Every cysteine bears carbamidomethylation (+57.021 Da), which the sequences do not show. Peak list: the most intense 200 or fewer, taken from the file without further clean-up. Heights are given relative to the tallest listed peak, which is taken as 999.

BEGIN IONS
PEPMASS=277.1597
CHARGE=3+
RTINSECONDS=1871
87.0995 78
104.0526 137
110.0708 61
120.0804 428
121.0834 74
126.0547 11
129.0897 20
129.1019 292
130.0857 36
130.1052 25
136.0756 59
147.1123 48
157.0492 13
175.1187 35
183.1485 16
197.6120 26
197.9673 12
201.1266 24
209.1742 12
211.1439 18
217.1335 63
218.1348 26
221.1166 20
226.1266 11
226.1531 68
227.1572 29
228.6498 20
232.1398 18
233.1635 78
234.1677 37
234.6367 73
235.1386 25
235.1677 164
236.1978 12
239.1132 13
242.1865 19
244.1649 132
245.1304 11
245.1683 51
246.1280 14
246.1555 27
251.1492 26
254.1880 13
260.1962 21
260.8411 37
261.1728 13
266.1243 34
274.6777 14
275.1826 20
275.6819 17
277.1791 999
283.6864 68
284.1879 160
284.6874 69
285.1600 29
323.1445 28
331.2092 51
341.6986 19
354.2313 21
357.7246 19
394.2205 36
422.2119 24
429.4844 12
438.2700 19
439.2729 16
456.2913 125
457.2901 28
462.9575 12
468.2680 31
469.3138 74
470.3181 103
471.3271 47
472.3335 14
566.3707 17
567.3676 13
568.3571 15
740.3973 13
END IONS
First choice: FLTHVGR
Confidence: confident
Matched intensity: 20%
Bond coverage: 6 of 6
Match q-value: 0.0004
From protein: HIRA-interacting protein 3 (Hirip3, G3I4I2)
Residues: 33-39
Neutral mass: 828.457 Da
Residues the ladder does not order: none
Ions assigned:
| m/z | ion |
|---|---|
| 110.0708 | imm(H) |
| 120.0804 | imm(F) |
| 121.0834 | imm(F) iso1 |
| 175.1187 | y1 |
| 226.1266 | y4-NH3++ |
| 232.1398 | y2 |
| 233.1635 | a2 |
| 234.6367 | y4++ |
| 235.1386 | y4++ iso1 |
| 285.1600 | y5++ |
| 331.2092 | y3 |
| 341.6986 | y6++ |
| 468.2680 | y4 |

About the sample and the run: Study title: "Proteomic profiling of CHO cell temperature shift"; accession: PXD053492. Sample source (organism): Cricetulus griseus. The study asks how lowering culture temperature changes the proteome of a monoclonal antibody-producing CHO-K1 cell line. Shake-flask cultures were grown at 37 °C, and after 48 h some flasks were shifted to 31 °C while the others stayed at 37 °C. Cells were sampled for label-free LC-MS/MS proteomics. Sample details: strain: CHO-K1 (monoclonal antibody producing); material: cells; medium: SFM-II; treatment: temperature shift to 31 °C. The peptides come from proteins digested with trypsin. Instrument = Orbitrap Eclipse; fragmentation = HCD.